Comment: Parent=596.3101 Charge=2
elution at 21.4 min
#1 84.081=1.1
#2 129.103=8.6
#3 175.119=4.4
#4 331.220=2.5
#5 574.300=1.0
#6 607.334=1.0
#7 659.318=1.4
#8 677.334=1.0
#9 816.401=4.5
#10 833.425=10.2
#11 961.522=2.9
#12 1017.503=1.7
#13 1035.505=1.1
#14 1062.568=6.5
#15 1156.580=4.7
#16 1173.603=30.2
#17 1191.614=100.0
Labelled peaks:
* 175.119 = y1
* 331.220 = y2
* 607.334 = y4
* 833.425 = y6
* 961.522 = y7
* 1062.568 = y8
* 1017.503 = b8
* 816.401 = y6-NH3
* 1191.614 = precursor
* 84.081 = imm K-NH3
Ranked matches:
* ETKPEFERR | almost certain
Mods: none
Theoretical neutral mass: 1190.6044 Da
Precursor error: +1.1 ppm
Explained intensity: 74%
Backbone bonds with an ion: 6 of 8
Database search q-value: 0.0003
Protein: ALX homeobox protein 1 (ALX1, Q15699)
Species: Homo sapiens
Measured neutral mass: 1190.606 Da
Stretches of unproven order: P4-E5, F6-E7

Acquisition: The sample comes from Homo sapiens. Recorded for this sample: extract: MHC class I immunoprecipitated peptides. Protease digestion: not performed. The spectra were recorded on orbitrap.